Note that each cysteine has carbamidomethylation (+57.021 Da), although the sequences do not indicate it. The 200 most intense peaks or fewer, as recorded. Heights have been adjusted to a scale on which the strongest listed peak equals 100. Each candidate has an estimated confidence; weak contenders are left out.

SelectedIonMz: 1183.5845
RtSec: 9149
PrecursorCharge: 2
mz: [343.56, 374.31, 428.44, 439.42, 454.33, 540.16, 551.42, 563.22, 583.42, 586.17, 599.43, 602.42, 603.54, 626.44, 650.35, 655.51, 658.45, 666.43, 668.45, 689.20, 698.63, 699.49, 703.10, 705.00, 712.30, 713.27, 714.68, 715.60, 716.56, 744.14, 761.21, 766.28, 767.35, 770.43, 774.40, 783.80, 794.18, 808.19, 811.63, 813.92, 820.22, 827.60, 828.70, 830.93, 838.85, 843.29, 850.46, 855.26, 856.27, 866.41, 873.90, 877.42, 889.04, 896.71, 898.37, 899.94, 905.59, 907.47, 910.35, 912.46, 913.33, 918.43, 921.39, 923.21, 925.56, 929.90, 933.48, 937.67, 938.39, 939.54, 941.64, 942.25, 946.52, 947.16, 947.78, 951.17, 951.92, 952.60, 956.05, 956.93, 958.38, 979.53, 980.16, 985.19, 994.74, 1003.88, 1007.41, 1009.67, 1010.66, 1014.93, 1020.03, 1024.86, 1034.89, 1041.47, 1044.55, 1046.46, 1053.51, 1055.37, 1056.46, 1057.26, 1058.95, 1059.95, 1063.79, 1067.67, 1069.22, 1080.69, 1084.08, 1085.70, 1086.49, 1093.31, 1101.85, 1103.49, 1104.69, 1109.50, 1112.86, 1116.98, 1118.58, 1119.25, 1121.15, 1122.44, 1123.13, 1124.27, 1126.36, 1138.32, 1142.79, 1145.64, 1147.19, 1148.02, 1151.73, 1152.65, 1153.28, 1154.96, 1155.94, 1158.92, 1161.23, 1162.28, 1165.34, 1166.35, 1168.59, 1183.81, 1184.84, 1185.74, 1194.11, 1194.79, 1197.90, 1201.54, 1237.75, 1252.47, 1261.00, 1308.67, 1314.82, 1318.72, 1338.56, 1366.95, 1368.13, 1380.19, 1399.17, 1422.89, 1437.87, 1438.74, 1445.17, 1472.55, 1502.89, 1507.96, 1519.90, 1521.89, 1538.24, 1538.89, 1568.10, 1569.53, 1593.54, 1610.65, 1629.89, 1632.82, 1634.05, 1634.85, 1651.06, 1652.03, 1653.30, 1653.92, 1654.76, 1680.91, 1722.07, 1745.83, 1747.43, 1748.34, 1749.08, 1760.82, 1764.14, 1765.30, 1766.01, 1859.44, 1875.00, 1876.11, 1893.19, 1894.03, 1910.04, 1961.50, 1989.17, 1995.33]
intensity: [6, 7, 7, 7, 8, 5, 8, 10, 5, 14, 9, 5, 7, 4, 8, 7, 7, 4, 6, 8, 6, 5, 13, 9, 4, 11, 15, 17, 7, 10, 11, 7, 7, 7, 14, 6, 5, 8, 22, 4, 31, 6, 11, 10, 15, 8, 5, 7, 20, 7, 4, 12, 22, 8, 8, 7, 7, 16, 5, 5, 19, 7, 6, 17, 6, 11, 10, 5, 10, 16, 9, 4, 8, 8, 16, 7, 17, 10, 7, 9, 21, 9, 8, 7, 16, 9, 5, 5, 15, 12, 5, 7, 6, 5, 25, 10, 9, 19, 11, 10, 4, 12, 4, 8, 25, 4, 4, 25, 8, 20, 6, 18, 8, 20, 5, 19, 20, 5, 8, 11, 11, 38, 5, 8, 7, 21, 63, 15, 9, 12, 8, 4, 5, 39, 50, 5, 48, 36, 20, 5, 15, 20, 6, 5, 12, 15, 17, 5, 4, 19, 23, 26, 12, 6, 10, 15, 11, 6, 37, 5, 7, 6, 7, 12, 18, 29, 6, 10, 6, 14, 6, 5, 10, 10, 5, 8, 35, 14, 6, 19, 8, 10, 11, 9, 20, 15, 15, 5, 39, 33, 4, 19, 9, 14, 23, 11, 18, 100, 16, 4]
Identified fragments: no assignments
Interpretation: no confident match
Precursor neutral mass: 2365.154 Da

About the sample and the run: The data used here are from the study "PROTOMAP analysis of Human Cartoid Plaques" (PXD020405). The specimen is from Homo sapiens. Sample details: material: carotid atherosclerotic plaque tissue; clinical group: carotid atherosclerosis; method: SDS-PAGE in-gel tryptic digest, label-free LC-MS/MS; fraction: gel band 14. Proteins were subjected to digestion with trypsin. Fragmentation type: CID. Fragments were measured at unit resolution, so match them within 0.5 m/z.